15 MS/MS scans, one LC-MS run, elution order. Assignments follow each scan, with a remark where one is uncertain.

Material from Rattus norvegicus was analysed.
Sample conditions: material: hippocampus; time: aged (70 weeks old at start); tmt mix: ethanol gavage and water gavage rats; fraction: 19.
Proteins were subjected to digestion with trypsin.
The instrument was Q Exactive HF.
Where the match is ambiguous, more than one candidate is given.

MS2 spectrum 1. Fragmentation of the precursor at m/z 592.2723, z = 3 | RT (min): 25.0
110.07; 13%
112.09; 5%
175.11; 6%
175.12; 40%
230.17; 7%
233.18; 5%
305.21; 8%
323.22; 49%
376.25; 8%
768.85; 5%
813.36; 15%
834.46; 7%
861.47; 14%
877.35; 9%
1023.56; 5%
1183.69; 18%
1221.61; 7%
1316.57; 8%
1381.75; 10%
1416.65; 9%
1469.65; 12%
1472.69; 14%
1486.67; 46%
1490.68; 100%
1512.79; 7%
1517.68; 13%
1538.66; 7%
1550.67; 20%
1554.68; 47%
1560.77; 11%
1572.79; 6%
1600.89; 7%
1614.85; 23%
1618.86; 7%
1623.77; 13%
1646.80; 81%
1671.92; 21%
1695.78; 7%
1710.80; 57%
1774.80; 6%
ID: [TMTpro]-AMGNRPM[Oxidation]EMM[Oxidation]DR, probability 0.30; [TMTpro]-AMGNRPM[Oxidation]EM[Oxidation]MDR, probability 0.30; [TMTpro]-AMGNRPMEM[Oxidation]M[Oxidation]DR, probability 0.25
Ions assigned, assuming the first: 112.09 is Imm-R-17, 175.12 is y1, 305.21 is tag ion, 376.25 is b1, 834.46 is b5, 877.35 is y7-64, 1774.80 is prec

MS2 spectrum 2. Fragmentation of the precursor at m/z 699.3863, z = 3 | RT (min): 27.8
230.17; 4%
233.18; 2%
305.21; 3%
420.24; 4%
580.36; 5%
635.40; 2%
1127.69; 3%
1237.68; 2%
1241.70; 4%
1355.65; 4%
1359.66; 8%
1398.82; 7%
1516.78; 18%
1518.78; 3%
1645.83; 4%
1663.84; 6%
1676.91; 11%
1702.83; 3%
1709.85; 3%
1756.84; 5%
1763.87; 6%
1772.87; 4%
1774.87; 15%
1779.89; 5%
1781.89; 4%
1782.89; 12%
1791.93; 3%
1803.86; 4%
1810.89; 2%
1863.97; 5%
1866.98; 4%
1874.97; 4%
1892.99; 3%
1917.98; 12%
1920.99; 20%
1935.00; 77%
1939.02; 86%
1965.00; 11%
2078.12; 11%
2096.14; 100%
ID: [TMTpro]-DYDRDK[TMTpro]DEK[TMTpro], probability 0.90
Molecular formula: C72[13C]21H149N17[15N]6O30; Monoisotopic mass: 2095.1367 Da
Ions assigned: 305.21 is tag ion, 420.24 is b1, 580.36 is y2, 1127.69 is y4, 1398.82 is y6, 1516.78 is b7, 1645.83 is b8, 1676.91 is y8, 2096.14 is prec

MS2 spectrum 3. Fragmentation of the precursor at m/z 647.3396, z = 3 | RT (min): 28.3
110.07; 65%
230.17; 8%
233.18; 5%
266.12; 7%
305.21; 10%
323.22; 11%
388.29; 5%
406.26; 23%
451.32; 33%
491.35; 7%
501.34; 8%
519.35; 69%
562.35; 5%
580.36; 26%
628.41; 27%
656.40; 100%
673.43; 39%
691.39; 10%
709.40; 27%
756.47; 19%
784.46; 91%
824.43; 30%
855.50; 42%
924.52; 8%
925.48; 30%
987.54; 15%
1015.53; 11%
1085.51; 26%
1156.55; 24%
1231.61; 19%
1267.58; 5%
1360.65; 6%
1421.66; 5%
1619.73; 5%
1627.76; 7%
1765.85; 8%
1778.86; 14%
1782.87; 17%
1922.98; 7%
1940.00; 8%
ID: [TMTpro]-TLHQAC[Carbamidomethyl]TDEEK[TMTpro], probability 0.99
Molecular formula: C69[13C]14H136N18[15N]4O28S; Monoisotopic mass: 1938.9966 Da
Ions assigned: 110.07 is Imm-H, 266.12 is internal-HQ, 305.21 is tag ion, 406.26 is b1, 451.32 is y1, 491.35 is a2, 501.34 is b2-18, 519.35 is b2, 562.35 is y2-18, 580.36 is y2, 628.41 is a3, 656.40 is b3, 691.39 is y3-18, 709.40 is y3, 756.47 is a4, 784.46 is b4, 824.43 is y4, 855.50 is b5, 925.48 is y5, 987.54 is a6, 1015.53 is b6, 1085.51 is y6, 1156.55 is y7, 1231.61 is b8, 1267.58 is y8-17, 1360.65 is b9, 1421.66 is y9, 1940.00 is prec

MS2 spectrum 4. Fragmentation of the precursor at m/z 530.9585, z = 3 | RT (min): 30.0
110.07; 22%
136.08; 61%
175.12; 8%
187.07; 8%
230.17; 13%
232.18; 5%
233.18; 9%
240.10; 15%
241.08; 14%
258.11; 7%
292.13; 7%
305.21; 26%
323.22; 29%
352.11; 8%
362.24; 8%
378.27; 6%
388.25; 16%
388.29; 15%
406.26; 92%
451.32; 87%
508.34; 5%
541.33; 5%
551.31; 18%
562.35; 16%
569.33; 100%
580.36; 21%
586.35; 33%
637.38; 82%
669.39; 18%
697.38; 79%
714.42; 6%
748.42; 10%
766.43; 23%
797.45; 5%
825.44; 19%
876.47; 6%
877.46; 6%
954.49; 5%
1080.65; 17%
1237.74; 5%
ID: [TMTpro]-TYQQEGEK[TMTpro], probability 0.99
Molecular formula: C57[13C]14H113N13[15N]4O23; Monoisotopic mass: 1589.8546 Da
Ions assigned: 136.08 is Imm-Y, 187.07 is internal-EG, 240.10 is internal-QE-18, 258.11 is internal-QE, 292.13 is internal-YQ, 305.21 is tag ion, 378.27 is a1, 406.26 is b1, 451.32 is y1, 541.33 is a2, 551.31 is b2-18, 562.35 is y2-18, 569.33 is b2, 580.36 is y2, 637.38 is y3, 669.39 is a3, 697.38 is b3, 748.42 is y4-18, 766.43 is y4, 797.45 is a4, 825.44 is b4, 876.47 is y5-18, 877.46 is y5-17, 954.49 is b5

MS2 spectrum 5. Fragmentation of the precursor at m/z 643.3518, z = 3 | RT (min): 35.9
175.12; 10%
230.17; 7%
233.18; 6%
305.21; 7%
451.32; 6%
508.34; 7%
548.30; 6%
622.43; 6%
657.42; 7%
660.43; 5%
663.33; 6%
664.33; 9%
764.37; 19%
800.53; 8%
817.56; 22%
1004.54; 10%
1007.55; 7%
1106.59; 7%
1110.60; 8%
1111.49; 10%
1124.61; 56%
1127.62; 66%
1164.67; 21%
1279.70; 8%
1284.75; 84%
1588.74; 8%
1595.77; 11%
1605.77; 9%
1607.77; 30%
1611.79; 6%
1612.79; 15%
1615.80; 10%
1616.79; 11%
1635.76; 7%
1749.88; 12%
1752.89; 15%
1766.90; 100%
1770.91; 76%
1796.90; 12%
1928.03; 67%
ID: [TMTpro]-SQEDMSEPLK[TMTpro]R, probability 0.90
Molecular formula: C69[13C]14H140N18[15N]4O27S; Monoisotopic mass: 1927.0330 Da
Ions assigned: 175.12 is y1, 305.21 is tag ion, 764.37 is b4, 800.53 is y4-17, 817.56 is y4, 1111.49 is b7, 1164.67 is y7, 1279.70 is y8, 1928.03 is prec

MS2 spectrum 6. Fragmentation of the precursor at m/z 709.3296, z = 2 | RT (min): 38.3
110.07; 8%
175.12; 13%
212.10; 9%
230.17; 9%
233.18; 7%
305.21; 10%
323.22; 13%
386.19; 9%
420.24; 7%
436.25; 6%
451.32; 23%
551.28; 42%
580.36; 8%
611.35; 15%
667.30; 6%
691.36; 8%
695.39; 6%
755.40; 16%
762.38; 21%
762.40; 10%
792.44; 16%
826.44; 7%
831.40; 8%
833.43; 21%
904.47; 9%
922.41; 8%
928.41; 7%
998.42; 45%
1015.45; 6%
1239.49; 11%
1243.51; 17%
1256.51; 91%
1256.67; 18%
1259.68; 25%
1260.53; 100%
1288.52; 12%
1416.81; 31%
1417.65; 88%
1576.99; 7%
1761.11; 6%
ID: [TMTpro]-DSC[Carbamidomethyl]FNSPMR, probability 0.90
Molecular formula: C52[13C]7H93N15[15N]2O19S2; Monoisotopic mass: 1416.6451 Da
Ions assigned: 175.12 is y1, 305.21 is tag ion, 386.19 is y3-17, 420.24 is b1, 667.30 is b3, 928.41 is b5, 998.42 is y8, 1015.45 is b6, 1417.65 is prec

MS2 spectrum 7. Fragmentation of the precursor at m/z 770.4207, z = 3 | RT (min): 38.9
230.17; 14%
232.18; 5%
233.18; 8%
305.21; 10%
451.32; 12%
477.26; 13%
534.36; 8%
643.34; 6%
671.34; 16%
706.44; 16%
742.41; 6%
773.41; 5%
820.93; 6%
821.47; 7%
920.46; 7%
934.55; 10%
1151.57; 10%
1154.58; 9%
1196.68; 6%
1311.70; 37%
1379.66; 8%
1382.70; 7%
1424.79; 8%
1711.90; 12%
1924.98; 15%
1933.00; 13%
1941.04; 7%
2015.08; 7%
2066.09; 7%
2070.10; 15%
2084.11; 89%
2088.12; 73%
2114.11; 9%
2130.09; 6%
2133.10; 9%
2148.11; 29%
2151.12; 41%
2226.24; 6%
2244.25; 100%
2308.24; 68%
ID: [TMTpro]-GDASK[TMTpro]EDIDTAM[Oxidation]K[TMTpro], probability 0.90
Molecular formula: C79[13C]21H168N18[15N]6O34S; Monoisotopic mass: 2308.2402 Da
Ions assigned: 305.21 is tag ion, 451.32 is y1, 477.26 is b2, 534.36 is y2-64, 706.44 is y4-64, 820.93 is b10^2+, 821.47 is y5-64, 934.55 is y6-64, 1196.68 is b6, 1311.70 is b7, 1424.79 is b8, 1711.90 is b11

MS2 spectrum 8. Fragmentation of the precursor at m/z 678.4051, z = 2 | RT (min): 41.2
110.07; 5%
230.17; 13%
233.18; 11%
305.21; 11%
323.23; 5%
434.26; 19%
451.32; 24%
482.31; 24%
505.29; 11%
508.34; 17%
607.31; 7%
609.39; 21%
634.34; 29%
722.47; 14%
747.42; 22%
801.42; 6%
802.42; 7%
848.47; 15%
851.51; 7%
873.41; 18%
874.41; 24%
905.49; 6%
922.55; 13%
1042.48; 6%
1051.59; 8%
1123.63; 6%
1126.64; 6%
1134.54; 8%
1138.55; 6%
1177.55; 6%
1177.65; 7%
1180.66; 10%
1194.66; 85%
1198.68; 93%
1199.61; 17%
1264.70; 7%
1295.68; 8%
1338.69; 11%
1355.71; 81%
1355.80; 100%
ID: [TMTpro]-EAELTGK[TMTpro], probability 0.99
Molecular formula: C47[13C]14H104N10[15N]4O19; Monoisotopic mass: 1354.7953 Da
Ions assigned: 305.21 is tag ion, 434.26 is b1, 451.32 is y1, 505.29 is b2, 508.34 is y2, 609.39 is y3, 634.34 is b3, 722.47 is y4, 747.42 is b4, 848.47 is b5, 851.51 is y5, 905.49 is b6, 922.55 is y6, 1355.80 is prec

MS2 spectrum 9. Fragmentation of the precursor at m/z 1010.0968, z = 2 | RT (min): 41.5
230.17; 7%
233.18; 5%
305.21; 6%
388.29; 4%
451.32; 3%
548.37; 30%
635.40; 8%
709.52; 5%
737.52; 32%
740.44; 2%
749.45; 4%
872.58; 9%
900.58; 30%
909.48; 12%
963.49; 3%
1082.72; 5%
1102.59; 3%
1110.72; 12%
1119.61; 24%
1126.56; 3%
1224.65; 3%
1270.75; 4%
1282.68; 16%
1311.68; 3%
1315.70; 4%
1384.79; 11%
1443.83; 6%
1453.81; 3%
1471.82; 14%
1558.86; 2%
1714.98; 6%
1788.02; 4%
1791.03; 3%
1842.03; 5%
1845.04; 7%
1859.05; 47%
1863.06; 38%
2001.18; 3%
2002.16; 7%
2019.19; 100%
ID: [TMTpro]-K[TMTpro]YPIC[Carbamidomethyl]NSPK[TMTpro], probability 0.99
Molecular formula: C73[13C]21H154N16[15N]6O23S; Monoisotopic mass: 2018.1805 Da
Ions assigned: 305.21 is tag ion, 451.32 is y1, 548.37 is y2, 635.40 is y3, 709.52 is a1, 737.52 is b1, 749.45 is y4, 872.58 is a2, 900.58 is b2, 909.48 is y5, 1082.72 is a4, 1102.59 is y7-17, 1110.72 is b4, 1119.61 is y7, 1270.75 is b5, 1282.68 is y8, 1384.79 is b6, 1443.83 is a7, 1453.81 is b7-18, 1471.82 is b7, 2019.19 is prec

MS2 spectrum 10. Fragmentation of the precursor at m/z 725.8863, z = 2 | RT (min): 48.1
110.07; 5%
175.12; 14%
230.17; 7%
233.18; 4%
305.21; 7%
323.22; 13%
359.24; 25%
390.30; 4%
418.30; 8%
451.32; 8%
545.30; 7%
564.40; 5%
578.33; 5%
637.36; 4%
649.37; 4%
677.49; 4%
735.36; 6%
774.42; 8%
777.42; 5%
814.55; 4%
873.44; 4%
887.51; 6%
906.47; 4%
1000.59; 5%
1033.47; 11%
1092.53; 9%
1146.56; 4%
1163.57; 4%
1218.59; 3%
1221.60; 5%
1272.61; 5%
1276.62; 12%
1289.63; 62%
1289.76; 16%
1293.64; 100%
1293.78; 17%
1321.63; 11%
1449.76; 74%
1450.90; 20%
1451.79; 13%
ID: [TMTpro]-LC[Carbamidomethyl]AQEADALR, probability 0.99
Molecular formula: C54[13C]7H104N16[15N]2O20S; Monoisotopic mass: 1449.7571 Da
Ions assigned: 175.12 is y1, 305.21 is tag ion, 359.24 is y3, 390.30 is a1, 418.30 is b1, 545.30 is y5, 578.33 is b2, 649.37 is b3, 777.42 is b4, 873.44 is y8, 906.47 is b5, 1033.47 is y9, 1092.53 is b7, 1163.57 is b8

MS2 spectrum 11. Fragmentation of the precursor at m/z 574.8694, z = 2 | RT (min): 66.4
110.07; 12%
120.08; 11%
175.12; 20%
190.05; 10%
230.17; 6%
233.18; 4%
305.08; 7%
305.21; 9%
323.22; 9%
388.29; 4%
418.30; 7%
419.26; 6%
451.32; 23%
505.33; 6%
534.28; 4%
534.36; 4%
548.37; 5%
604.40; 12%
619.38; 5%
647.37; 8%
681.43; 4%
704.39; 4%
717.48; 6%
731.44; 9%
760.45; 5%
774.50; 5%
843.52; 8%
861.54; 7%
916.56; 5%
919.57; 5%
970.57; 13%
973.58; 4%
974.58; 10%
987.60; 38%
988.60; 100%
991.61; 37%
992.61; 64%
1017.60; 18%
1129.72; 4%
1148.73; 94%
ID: [TMTpro]-LSVIGSIR, probability 0.90
Molecular formula: C45[13C]7H94N12[15N]2O14; Monoisotopic mass: 1147.7249 Da
Ions assigned: 175.12 is y1, 305.21 is tag ion, 418.30 is b1, 505.33 is b2, 604.40 is b3, 717.48 is b4, 731.44 is y7, 774.50 is b5, 843.52 is b6-18, 861.54 is b6, 1148.73 is prec

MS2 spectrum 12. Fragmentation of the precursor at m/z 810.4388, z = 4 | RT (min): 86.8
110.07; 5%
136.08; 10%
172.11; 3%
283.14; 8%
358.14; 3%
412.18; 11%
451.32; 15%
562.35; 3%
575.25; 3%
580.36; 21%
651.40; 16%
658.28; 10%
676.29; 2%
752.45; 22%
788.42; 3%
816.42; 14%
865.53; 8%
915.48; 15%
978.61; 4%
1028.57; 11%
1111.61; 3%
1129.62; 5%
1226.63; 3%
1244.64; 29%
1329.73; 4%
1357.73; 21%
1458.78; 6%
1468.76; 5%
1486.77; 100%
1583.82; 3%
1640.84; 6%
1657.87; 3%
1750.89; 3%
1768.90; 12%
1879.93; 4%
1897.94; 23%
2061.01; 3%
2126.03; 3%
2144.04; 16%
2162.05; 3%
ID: [TMTpro]-DATSHVLTDLEPGQEYTVLLTAEK[TMTpro], probability 0.99
Molecular formula: C131[13C]14H234N30[15N]4O48; Monoisotopic mass: 3237.7266 Da
Ions assigned: 110.07 is Imm-H, 136.08 is Imm-Y, 283.14 is internal-PGQ, 412.18 is internal-EPGQ, 451.32 is y1, 562.35 is y2-18, 575.25 is internal-PGQEY, 580.36 is y2, 651.40 is y3, 676.29 is internal-PGQEYT, 752.45 is y4, 788.42 is a5, 816.42 is b5, 865.53 is y5, 915.48 is b6, 978.61 is y6, 1028.57 is b7, 1111.61 is b8-18, 1129.62 is b8, 1226.63 is b9-18, 1244.64 is b9, 1329.73 is a10, 1357.73 is b10, 1458.78 is a11, 1468.76 is b11-18, 1486.77 is b11, 1583.82 is b12, 1640.84 is b13, 1750.89 is b14-18, 1768.90 is b14, 1879.93 is b15-18, 1897.94 is b15, 2061.01 is b16, 2144.04 is b17-18, 2162.05 is b17

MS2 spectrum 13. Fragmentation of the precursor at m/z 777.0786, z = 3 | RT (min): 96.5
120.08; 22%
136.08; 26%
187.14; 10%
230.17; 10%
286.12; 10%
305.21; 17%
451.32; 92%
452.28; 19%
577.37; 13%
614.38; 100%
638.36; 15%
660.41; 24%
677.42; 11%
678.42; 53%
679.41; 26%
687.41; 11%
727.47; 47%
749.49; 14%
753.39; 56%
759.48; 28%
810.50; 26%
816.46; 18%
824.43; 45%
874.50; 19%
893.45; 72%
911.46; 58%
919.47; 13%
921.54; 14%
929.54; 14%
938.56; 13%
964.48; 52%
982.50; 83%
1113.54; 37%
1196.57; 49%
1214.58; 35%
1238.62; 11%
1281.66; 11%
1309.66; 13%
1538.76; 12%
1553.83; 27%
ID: [TMTpro]-FWDASAMTLQM[Oxidation]LYK[TMTpro], probability 0.99
Molecular formula: C95[13C]14H167N19[15N]4O28S2; Monoisotopic mass: 2328.2143 Da
Ions assigned: 120.08 is Imm-F, 136.08 is Imm-Y, 305.21 is tag ion, 451.32 is y1, 452.28 is b1, 614.38 is y2, 638.36 is b2, 727.47 is y3, 753.39 is b3, 810.50 is y4-64, 824.43 is b4, 874.50 is y4, 893.45 is b5-18, 911.46 is b5, 938.56 is y5-64, 964.48 is b6-18, 982.50 is b6, 1113.54 is b7, 1196.57 is b8-18, 1214.58 is b8, 1309.66 is b9-18, 1538.76 is b11-64

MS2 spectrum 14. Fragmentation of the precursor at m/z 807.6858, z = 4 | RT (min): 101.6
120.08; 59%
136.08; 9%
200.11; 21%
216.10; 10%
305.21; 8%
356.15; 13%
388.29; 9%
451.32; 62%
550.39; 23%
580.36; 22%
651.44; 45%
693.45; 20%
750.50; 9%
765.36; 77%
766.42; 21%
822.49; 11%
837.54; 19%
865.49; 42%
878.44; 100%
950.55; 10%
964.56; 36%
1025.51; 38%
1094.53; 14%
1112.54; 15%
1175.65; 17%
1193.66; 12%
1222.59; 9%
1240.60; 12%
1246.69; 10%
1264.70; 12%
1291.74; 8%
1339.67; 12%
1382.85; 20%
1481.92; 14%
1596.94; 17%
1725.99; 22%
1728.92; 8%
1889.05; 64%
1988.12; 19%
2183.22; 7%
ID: [TMTpro]-SEEDLFSQVYEDVK[TMTpro]QELEK[TMTpro], probability 0.99
Molecular formula: C125[13C]21H230N26[15N]6O48; Monoisotopic mass: 3226.7067 Da
Ions assigned: 120.08 is Imm-F, 136.08 is Imm-Y, 216.10 is internal-SQ, 305.21 is tag ion, 451.32 is y1, 580.36 is y2, 693.45 is y3, 765.36 is b4, 822.49 is y4, 878.44 is b5, 950.55 is y5, 1025.51 is b6, 1094.53 is b7-18, 1112.54 is b7, 1175.65 is y14^2+, 1222.59 is b8-18, 1240.60 is b8, 1339.67 is b9, 1382.85 is y6, 1481.92 is y7, 1596.94 is y8, 1725.99 is y9, 1889.05 is y10, 1988.12 is y11

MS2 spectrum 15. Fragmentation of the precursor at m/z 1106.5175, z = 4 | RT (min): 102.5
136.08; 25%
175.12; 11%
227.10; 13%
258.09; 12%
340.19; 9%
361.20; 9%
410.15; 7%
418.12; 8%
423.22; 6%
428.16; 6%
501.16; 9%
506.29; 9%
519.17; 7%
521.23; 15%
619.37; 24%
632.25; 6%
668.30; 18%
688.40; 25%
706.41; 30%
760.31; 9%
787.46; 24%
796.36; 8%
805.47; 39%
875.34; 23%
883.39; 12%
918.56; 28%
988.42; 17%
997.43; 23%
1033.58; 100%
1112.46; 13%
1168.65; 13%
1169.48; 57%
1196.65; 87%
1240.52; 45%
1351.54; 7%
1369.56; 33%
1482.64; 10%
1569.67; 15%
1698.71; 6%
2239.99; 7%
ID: [TMTpro]-NSISVLDYPC[Carbamidomethyl]C[Carbamidomethyl]TIQDLPELTTESLEAGDNSQFC[Carbamidomethyl]WR, probability 0.99
Molecular formula: C183[13C]7H293N47[15N]2O66S3; Monoisotopic mass: 4422.0415 Da
Ions assigned: 136.08 is Imm-Y, 175.12 is y1, 227.10 is internal-PE, 258.09 is internal-PC[Carbamidomethyl], 340.19 is internal-LPE, 361.20 is y2, 418.12 is internal-PC[Carbamidomethyl]C[Carbamidomethyl], 506.29 is b2, 519.17 is internal-PC[Carbamidomethyl]C[Carbamidomethyl]T, 521.23 is y3, 619.37 is b3, 632.25 is internal-PC[Carbamidomethyl]C[Carbamidomethyl]TI, 668.30 is y4, 688.40 is b4-18, 706.41 is b4, 760.31 is internal-PC[Carbamidomethyl]C[Carbamidomethyl]TIQ, 787.46 is b5-18, 796.36 is y5, 805.47 is b5, 883.39 is y6, 918.56 is b6, 997.43 is y7, 1033.58 is b7, 1112.46 is y8, 1168.65 is a8, 1169.48 is y9, 1196.65 is b8, 1240.52 is y10, 1351.54 is y11-18, 1369.56 is y11, 1482.64 is y12, 1569.67 is y13, 1698.71 is y14, 2239.99 is y19